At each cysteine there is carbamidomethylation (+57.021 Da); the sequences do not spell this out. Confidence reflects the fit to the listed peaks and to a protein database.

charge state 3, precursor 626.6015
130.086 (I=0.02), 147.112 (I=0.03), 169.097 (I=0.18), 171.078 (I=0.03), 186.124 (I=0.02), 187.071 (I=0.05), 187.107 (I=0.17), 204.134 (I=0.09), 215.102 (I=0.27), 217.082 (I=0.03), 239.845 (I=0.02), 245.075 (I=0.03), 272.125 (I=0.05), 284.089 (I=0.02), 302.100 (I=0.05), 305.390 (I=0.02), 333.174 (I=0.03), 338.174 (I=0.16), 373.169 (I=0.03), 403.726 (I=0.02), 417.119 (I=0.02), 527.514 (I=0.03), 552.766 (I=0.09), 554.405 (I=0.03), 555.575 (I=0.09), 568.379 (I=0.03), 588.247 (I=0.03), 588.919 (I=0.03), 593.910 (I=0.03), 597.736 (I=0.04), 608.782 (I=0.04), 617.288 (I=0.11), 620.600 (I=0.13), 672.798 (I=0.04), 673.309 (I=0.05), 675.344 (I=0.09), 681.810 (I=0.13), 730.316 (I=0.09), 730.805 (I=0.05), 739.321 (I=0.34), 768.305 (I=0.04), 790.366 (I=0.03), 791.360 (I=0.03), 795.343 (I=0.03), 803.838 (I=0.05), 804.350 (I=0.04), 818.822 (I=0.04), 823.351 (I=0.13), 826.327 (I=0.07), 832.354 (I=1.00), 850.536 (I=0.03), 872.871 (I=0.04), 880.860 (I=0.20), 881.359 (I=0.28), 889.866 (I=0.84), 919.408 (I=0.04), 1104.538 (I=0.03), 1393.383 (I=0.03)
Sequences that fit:
  VDGEDEEGKEDGREEGK | almost certain
Mods: none; Formula: C73H116N22O36; Calculated mass: 1876.7923 Da; Bonds covered: 13 of 16; From protein: A-kinase anchor protein 8-like (AKAP8L, Q9ULX6); Organism: Homo sapiens; Measured neutral mass: 1876.783 Da
Annotation:
832.354  y15^2+
889.866  y16^2+
739.321  y13^2+
881.359  y16-17^2+
215.102  b2
880.860  y16-18^2+
187.107  a2
338.174  y6^2+
681.810  y12^2+
823.351  y15-18^2+
620.600  precursor-18^3+
617.288  y11^2+
675.344  y6
552.766  y10^2+
730.316  y13-18^2+
204.134  y2
272.125  b3
187.071  int GE
803.838  y14^2+
302.100  int DGE
730.805  y13-17^2+
672.798  y12-18^2+
919.408  y8
245.075  int ED
217.082  int ED-28
373.169  int KED
333.174  y3
790.366  y7
147.112  y1
284.089  int DGE-18
186.124  y2-18
130.086  y1-17

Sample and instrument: The sample was prepared from Homo sapiens. Conditions of this sample: strain: K562; treatment: none (nuclear proteome); extract: nuclear extract, FASP digest; method: label-free, SAX fractionation; fraction: SAX pH 3. Enzyme: trypsin. Fragmentation technique: HCD.